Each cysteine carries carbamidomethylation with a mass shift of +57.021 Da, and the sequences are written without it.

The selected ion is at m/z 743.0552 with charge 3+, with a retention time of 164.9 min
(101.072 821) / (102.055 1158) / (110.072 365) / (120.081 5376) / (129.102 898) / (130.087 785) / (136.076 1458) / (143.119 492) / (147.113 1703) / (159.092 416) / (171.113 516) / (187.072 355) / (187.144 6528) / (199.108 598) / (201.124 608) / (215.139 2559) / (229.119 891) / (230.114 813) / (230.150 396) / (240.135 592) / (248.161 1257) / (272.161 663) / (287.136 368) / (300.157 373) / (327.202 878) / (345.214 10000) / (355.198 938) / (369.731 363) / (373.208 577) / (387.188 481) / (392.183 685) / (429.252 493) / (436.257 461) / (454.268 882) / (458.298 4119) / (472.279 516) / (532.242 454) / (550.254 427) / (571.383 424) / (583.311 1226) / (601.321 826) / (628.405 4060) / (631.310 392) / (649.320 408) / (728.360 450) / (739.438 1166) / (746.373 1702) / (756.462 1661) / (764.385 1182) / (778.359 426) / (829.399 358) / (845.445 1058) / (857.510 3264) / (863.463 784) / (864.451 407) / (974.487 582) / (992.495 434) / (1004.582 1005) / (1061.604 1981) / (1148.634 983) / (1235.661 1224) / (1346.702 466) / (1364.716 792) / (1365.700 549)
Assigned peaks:
y_1 147.113
y_2 248.161
y_3 345.214
y_4 458.298
y_5 571.383
y_6 628.405
y_7 756.462
y_8 857.510
y_9 1004.582
y_10 1061.604
y_11 1148.634
y_12 1235.661
y_13 1364.716
b_2 215.139
b_3 272.161
b_4 373.208
b_5 472.279
b_6 601.321
b_7 764.385
b_9 992.495
y_1-H2O 129.102
y_1-NH3 130.087
y_2-H2O 230.150
y_3-H2O 327.202
y_7-NH3 739.438
y_7-H2O(2+) 369.731
y_13-H2O 1346.702
b_4-H2O 355.198
b_5-H2O 454.268
b_6-H2O 583.311
b_7-H2O 746.373
b_8-H2O 845.445
b_9-H2O 974.487
a_2 187.144
internal LG-CO 143.119
internal LG 171.113
internal PT 199.108
internal TV 201.124
internal VE 229.119
internal TQ 230.114
internal TQG 287.136
internal GTVE 387.188
internal VEY 392.183
immonium Q 101.072
immonium E 102.055
immonium F 120.081
immonium Y 136.076
Candidate peptides: {"TLGTVEYVESSGFTQGILPTK": "99%"}
Monoisotopic mass: 2226.1420 Da | Error: +0.8 ppm | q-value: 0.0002 | Observed mass: 2226.144 Da

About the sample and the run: Sample details: organism: Gallus gallus; fraction: high-pH fraction 7. Enzyme: trypsin. Fragment spectra were generated by HCD and measured on Q Exactive.